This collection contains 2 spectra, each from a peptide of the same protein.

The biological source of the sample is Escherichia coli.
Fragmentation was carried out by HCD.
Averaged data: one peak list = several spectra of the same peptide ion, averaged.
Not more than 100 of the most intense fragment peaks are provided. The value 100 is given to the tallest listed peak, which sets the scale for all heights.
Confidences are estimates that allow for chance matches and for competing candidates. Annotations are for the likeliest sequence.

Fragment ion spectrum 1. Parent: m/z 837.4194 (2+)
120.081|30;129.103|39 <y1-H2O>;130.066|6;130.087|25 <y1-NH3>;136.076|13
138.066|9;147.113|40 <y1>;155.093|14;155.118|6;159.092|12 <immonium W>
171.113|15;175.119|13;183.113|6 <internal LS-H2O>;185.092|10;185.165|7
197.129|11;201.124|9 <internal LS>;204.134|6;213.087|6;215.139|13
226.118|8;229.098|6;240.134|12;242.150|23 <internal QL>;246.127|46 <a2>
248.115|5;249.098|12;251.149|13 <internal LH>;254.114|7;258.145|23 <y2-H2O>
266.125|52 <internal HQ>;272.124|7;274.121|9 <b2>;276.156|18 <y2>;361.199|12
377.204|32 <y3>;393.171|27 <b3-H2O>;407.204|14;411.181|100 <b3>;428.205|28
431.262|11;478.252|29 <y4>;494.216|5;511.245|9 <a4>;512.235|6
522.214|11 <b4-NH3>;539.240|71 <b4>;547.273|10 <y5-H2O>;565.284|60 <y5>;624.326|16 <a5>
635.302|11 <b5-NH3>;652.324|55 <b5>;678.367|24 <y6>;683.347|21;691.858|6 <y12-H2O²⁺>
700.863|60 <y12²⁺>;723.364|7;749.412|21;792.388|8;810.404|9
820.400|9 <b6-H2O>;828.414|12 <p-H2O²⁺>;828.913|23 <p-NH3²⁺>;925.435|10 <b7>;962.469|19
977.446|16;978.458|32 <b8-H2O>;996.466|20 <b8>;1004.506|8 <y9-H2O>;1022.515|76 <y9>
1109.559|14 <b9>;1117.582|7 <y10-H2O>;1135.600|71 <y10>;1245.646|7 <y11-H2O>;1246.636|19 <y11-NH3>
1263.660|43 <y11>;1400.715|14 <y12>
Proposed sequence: C[Carbamidomethyl]LHQLWSALSTTEK, probability 99%

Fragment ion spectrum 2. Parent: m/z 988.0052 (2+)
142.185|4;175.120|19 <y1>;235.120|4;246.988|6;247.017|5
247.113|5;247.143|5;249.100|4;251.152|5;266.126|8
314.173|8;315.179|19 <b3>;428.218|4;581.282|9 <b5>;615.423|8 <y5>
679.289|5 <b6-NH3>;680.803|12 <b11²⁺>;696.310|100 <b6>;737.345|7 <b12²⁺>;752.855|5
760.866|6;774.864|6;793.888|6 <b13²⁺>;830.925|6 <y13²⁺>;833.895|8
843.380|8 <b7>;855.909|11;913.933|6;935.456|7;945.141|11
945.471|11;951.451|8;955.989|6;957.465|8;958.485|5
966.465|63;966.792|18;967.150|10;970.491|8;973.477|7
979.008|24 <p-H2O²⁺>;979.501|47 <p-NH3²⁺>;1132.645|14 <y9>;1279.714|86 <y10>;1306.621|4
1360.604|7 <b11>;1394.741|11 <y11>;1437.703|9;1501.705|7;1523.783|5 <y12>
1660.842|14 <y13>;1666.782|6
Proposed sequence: ASRHEDFPYQEILLTR, probability 99%

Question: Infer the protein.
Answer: Transcriptional repressor MprA (mprA, P0ACR9).

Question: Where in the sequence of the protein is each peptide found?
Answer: ASRHEDFPYQEILLTR (16-31), CLHQLWSALSTTEK (135-148).

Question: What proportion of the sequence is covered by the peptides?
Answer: 30 of its 176 residues (17%).